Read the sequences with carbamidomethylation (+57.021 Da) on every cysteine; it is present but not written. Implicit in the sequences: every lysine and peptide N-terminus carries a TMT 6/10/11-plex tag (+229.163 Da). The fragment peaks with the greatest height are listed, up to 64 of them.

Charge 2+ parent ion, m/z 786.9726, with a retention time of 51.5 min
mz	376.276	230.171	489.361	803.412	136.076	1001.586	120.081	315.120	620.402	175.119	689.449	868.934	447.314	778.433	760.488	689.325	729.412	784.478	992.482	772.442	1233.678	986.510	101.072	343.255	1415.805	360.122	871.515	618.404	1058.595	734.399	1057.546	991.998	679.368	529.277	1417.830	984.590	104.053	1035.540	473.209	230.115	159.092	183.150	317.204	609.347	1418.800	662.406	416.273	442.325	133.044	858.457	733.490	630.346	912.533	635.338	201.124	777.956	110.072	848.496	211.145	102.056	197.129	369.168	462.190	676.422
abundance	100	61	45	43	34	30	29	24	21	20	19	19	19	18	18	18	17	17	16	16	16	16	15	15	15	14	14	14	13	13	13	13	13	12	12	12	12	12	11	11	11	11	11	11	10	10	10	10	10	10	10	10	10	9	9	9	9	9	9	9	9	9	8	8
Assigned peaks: 175.119 is y1 +R, 1058.595 is y9, 317.204 is b1 +S, 416.273 is b2 +V, 772.442 is b5 +VQE, 871.515 is b6 +V, 984.590 is b7 +L, 784.478 is y7-NH3, 912.533 is y8-H2O, 777.956 is precursor-H2O^2, 101.072 is imm. Q, 102.056 is imm. E, 120.081 is imm. F, 230.171 is tag ion
Best match: SVVQEVLPLFGR
Certainty: good
Modifications: only the fixed ones | Cleavages seen: 7 of 11 | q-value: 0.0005 | Neutral mass: 1571.931 Da

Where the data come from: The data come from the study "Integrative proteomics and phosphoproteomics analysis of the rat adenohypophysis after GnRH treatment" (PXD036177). The specimen is from Rattus norvegicus. Recorded for this sample: material: adenohypophysis; multiplexed conditions: negative control and GnRH (gonadorelin) treated. Enzyme: trypsin. Setup: Q Exactive HF, HCD.